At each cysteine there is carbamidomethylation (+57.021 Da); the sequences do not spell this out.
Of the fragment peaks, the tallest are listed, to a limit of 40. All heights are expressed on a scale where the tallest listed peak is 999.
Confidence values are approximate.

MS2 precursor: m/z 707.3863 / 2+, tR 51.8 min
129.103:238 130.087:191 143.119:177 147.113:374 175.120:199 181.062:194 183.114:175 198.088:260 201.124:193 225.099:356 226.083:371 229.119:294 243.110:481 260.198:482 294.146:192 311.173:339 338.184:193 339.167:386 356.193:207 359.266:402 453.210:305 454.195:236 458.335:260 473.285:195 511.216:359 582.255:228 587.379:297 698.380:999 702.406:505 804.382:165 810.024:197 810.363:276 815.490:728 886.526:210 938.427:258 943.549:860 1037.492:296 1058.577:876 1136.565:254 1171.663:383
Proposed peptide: QNLN(deam)GALDEVVLK (prob. 0.99)
Modifications: deamidation on N4; Share of listed intensity explained: 85%; Backbone bonds with an ion: 11 of 12; Organism: Homo sapiens; Order not shown by the fragments: Q1-N2
Identified fragments: y1 (147.11); y2 (260.20); y3 (359.27); y4 (458.34); y5 (587.38); y6 (702.41); y7 (815.49); y8 (886.53); y9 (943.55); y10 (1058.58); y11 (1171.66); b2 (243.11); b3 (356.19); y1-H2O (129.10); y1-NH3 (130.09); b2-H2O (225.10); b2-NH3 (226.08); b3-H2O (338.18); b3-NH3 (339.17); b4-H2O (453.21); b4-NH3 (454.20); b5-NH3 (511.22); b6-NH3 (582.26); b8-NH3 (810.36); b9-H2O (938.43); b10-H2O (1037.49); b11-H2O (1136.57); precursor-H2O++ (698.38); int LN(deam)-CO (201.12); int LN(deam) (229.12)

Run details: The sample analysed here came from Homo sapiens. Fragmentation mode: HCD.